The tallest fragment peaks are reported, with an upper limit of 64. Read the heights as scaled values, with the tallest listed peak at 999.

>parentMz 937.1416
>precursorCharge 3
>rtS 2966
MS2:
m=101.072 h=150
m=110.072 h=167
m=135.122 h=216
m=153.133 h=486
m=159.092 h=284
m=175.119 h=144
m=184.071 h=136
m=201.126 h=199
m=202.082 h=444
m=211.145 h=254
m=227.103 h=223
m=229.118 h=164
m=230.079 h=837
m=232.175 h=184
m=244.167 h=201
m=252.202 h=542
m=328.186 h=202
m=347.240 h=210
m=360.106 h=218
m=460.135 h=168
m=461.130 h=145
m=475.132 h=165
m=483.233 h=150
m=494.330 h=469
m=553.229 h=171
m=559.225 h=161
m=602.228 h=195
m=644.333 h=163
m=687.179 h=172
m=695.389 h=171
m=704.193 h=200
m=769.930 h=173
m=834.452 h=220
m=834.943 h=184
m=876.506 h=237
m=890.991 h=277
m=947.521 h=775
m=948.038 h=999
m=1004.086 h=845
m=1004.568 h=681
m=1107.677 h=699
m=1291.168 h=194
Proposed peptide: NDDDEDVIILEENSTPK[Label:13C(6)]PAVDLEVK[Label:13C(6)]
Conf.: confident
Modified residues: a heavy SILAC label on K17 and a heavy SILAC label on K25; Elemental formula: C107[13C]12H193N29O48; Theoretical neutral mass: 2808.3955 Da; Intensity explained: 61%; Bonds covered: 13 of 24; Source protein: MORC family CW-type zinc finger protein 3 (Morc3, F7BJB9); Location: 574-598; Residues the ladder does not order: N1-D2, E5-D6, E12-T15, P16-K17, P18-D21, L22-E23
Peak identities:
y1-H2O: 135.12
y1: 153.13
int(DL-CO): 201.13
a2: 202.08
int(DL): 229.12
b2: 230.08
int(PK[Label:13C(6)]): 232.18
y2: 252.20
int(DVI): 328.19
int(DDE): 360.11
b4: 460.14
int(DDDE): 475.13
y4: 494.33
b6-NH3: 687.18
b6: 704.19
y14++: 769.93
y15++: 834.45
y8: 876.51
y16++: 890.99
y17++: 947.52
y18++: 1004.09
y10: 1107.68

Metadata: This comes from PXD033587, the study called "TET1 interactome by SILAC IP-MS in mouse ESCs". Sample species: Mus musculus. Peptides were generated by digestion with trypsin. Setup: LTQ Orbitrap Velos, HCD.